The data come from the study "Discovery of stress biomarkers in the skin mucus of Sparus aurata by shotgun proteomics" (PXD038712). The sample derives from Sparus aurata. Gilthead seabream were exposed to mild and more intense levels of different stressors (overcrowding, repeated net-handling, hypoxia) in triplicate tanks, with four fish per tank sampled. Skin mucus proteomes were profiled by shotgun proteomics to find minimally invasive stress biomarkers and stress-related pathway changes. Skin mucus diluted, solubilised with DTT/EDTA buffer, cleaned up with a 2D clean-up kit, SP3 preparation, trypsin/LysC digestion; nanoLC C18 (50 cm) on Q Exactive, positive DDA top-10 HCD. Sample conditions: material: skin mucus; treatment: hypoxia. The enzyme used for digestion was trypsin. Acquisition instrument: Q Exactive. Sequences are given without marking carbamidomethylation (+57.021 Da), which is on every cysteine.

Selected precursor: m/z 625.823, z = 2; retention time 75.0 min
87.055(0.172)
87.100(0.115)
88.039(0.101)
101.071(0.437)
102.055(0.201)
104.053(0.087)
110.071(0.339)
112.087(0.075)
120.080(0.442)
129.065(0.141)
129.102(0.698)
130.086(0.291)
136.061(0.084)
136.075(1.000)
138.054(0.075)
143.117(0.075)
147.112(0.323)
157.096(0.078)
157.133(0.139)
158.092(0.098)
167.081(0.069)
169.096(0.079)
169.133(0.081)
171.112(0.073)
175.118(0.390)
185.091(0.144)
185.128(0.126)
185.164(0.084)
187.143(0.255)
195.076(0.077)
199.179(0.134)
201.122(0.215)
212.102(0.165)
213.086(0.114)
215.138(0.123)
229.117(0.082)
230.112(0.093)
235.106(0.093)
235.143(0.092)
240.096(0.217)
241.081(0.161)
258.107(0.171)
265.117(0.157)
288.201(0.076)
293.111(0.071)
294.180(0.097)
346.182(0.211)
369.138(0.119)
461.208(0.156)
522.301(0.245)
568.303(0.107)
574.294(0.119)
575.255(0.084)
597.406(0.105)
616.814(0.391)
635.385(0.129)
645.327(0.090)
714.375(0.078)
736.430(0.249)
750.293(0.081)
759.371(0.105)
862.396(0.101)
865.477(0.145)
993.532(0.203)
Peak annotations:
175.118: y1
288.201: y2
522.301: y4
635.385: y5
736.430: y6
865.477: y7
993.532: y8
258.107: b2
158.092: y1-NH3
240.096: b2-H2O
241.081: b2-NH3
369.138: b3-NH3
101.071: a1
230.112: a2
616.814: parent-H2O^2+
102.055: Imm-E
112.087: Imm-R-NH3
120.080: Imm-F
Candidates: {"QEQETLSFIR": "confident, 99%"}
Theoretical neutral mass: 1249.6303 Da
Backbone bonds with an ion: 7 of 9
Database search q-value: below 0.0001
Source protein: Exocyst complex component 7 (EXOC7, A0A671XPM6)
Position in protein: 20-29
Organism: Sparus aurata
Stretches of unproven order: Q1-E2, S7-F8
Looks chimeric with: YEPSNYGAAYNAIDGNR (3+), giving b2 293.111, y3 346.182, y4 461.208, y5 574.294, y6 645.327, y7 759.371